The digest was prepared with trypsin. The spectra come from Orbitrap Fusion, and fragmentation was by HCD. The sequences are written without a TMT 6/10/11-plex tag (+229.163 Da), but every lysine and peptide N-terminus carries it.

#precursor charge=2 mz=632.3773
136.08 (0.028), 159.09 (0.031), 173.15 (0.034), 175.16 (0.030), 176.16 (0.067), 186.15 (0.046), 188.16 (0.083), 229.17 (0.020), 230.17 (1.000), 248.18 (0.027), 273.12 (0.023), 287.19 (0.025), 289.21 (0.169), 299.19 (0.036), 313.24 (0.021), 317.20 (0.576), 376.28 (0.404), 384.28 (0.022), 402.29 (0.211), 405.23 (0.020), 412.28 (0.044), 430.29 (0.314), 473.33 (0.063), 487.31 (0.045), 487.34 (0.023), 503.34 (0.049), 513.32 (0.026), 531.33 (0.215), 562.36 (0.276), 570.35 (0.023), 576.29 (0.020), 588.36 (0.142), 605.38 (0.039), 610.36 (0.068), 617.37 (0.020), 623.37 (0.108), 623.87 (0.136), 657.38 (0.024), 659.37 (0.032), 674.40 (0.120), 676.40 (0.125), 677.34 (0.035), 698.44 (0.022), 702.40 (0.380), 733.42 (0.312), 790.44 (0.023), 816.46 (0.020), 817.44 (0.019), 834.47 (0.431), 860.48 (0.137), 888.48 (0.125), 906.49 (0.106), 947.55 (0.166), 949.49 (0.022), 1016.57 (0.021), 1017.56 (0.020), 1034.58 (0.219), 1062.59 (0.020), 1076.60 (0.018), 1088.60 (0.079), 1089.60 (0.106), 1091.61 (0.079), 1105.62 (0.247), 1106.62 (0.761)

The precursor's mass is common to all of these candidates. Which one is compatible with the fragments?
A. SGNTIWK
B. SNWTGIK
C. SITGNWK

Answer: C, SITGNWK.

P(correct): 0.99
Identified fragments: imm(W) = 159.09, cleaved tag = 230.17, internal TGN = 273.12, a1+ = 289.21, b1+ = 317.20, y1+ = 376.28, a2+ = 402.29, b2-H2O+ = 412.28, b2+ = 430.29, a3+ = 503.34, b3-H2O+ = 513.32, b3+ = 531.33, y2+ = 562.36, b4-H2O+ = 570.35, b4+ = 588.36, prec-H2O++ = 623.37, prec-NH3++ = 623.87, y3-NH3+ = 659.37, a5+ = 674.40, y3+ = 676.40, b5+ = 702.40, y4+ = 733.42, y5-H2O+ = 816.46, y5-NH3+ = 817.44, y5+ = 834.47, a6+ = 860.48, b6+ = 888.48, y6+ = 947.55